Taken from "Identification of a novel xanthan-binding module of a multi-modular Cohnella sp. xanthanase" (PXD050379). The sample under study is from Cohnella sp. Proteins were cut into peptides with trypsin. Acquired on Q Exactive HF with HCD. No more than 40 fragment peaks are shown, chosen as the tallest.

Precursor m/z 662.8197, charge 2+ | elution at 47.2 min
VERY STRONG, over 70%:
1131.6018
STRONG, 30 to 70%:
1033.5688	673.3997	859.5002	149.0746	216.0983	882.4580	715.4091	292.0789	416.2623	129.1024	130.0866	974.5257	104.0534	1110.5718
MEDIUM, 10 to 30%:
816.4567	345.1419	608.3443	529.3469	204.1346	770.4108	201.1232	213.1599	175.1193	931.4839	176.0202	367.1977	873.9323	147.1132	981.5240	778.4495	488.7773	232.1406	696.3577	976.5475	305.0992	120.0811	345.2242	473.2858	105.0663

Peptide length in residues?
13 amino acid residues.

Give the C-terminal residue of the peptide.
Lysine (K).

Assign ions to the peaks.
  147.1132 y1 +K
  204.1346 y2 +G
  367.1977 y3 +Y
  608.3443 y6 +GAL
  778.4495 y8 +GI
  976.5475 y10 +PT
  488.7773 y10^2+
  1033.5688 y11 +G
  292.0789 b2 +MC[Carbamidomethyl]
  129.1024 y1-H2O
  130.0866 y1-NH3
  104.0534 M immonium

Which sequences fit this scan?
MC[Carbamidomethyl]GPTGIGALYGK - 90%
Likely co-fragmented peptide: KGDILADGPSTDTGELALGR [z=3] - y1 175.1193, y2 232.1406, y3 345.2242, y4 416.2623, y5 529.3469, y7 715.4091, b8 770.4108, y8 816.4567, y9 931.4839